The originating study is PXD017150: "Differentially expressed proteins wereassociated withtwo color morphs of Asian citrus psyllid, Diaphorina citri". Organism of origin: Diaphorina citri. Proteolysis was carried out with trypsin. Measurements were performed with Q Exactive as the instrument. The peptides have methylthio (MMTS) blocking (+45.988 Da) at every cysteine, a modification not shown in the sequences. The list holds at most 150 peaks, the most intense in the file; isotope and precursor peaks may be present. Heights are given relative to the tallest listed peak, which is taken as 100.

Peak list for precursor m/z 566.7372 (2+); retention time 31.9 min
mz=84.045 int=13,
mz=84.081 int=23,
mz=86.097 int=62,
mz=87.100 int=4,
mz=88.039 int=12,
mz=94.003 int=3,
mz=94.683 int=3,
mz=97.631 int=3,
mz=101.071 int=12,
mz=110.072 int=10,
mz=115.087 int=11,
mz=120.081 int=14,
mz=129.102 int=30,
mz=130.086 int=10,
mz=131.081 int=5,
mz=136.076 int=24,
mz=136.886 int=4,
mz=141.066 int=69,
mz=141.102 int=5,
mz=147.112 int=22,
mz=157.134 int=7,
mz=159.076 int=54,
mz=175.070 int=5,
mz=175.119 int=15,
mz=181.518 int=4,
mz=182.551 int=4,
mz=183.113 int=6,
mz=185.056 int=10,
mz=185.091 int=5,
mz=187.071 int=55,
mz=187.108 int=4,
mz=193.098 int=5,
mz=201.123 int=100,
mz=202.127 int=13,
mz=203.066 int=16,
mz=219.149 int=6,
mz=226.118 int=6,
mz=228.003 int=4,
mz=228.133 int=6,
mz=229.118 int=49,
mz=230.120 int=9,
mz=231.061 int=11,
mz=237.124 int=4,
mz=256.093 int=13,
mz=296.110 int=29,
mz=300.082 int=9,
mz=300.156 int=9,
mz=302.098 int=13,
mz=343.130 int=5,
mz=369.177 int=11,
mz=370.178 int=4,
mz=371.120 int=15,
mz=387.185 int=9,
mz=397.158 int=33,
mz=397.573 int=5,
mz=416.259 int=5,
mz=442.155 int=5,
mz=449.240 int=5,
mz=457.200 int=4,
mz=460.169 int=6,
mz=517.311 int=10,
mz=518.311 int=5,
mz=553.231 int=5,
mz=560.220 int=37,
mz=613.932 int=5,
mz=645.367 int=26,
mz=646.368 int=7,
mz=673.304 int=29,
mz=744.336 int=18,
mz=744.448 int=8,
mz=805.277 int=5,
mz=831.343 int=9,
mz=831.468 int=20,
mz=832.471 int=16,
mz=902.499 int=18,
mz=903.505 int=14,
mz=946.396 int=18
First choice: ADDSAIYTCK
Probability correct: 0.99
Alternatives: none
Modified residues: only the fixed ones | Molecular formula: C46H73N11O18S2 | Precursor error: +1.9 ppm | Bonds covered: 8 of 9 | From protein: LOW QUALITY PROTEIN: titin (LOC103524768, A0A3Q0IN52) | Protein's organism: Diaphorina citri
Annotated peaks:
* 84.081 = immonium K-NH3
* 86.097 = immonium L/I
* 87.100 = immonium L/I M+1
* 88.039 = immonium D
* 129.102 = y1-H2O
* 130.086 = y1-NH3
* 136.076 = immonium Y
* 147.112 = y1
* 159.076 = a2
* 187.071 = b2
* 296.110 = y2
* 302.098 = b3
* 371.120 = b4-H2O
* 397.158 = y3
* 442.155 = b5-H2O
* 449.240 = AIYT internal
* 460.169 = b5
* 560.220 = y4
* 673.304 = y5
* 744.336 = y6
* 946.396 = y8
Further peaks fit a co-eluting peptide: DLASVQTLQR/2 at m/z 565.81, with y1 175.119, b2 229.118, b3 300.156, b4 387.185, y3 416.259, y4 517.311, y5 645.367, y7 831.468, y8 902.499